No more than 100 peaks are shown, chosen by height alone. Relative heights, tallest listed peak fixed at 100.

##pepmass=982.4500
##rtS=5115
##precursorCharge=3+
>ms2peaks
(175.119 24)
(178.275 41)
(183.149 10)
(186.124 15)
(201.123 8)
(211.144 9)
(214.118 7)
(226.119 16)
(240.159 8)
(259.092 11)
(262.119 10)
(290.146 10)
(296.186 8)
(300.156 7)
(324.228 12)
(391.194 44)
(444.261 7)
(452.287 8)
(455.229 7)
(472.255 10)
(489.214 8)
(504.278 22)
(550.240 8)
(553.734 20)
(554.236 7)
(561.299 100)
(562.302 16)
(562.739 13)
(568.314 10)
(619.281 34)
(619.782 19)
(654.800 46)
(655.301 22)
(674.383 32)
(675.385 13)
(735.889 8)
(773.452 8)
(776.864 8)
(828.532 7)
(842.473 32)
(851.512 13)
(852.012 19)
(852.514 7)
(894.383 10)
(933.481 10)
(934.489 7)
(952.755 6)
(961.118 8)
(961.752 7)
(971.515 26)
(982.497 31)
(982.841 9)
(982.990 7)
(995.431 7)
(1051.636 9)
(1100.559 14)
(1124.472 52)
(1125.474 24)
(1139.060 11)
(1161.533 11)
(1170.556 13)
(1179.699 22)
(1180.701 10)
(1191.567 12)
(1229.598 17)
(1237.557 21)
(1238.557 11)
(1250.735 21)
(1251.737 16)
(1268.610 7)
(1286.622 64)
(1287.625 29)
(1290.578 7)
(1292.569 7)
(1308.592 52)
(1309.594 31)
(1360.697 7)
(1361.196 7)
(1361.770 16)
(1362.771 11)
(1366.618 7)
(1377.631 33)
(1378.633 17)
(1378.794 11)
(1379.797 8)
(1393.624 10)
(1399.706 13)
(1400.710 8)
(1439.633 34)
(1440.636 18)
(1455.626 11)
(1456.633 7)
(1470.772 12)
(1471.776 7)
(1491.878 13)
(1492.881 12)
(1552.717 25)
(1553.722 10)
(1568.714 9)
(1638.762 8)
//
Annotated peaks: 175.119: y1, 290.146: y2, 391.194: y3, 504.278: y4, 561.299: y5, 674.383: y6, 773.452: y7, 933.481: y8, 1191.567: y10, 1377.631: y12, 894.383: b7, 995.431: b8, 1124.472: b9, 1237.557: b10, 1308.592: b11, 1455.626: b12, 1568.714: b13, 1290.578: b11-H2O, 961.118: p-CH4SO+++, 300.156: internal IGE, 562.302: y5 13C, 675.385: y6 13C, 934.489: y8 13C, 1125.474: b9 13C, 1238.557: b10 13C, 1309.594: b11 13C, 1378.633: y12 13C, 1456.633: b12 13C
Putative peptide: FPYPC(+57.02)TQTELAM(+15.99)IGEEEC(+57.02)VLGLTDR (98%)
Formula: C126H197N31O44S3; Calculated monoisotopic mass: 2944.3293 Da; Mass error: -0.4 ppm; Explained intensity: 37%; Bond coverage: 16 of 24; Observed mass: 2944.328 Da; Stretches of unproven order: F1-Q7, G14-E15

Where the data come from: The digesting enzyme was trypsin. Mass spectrometer: Orbitrap Fusion Lumos.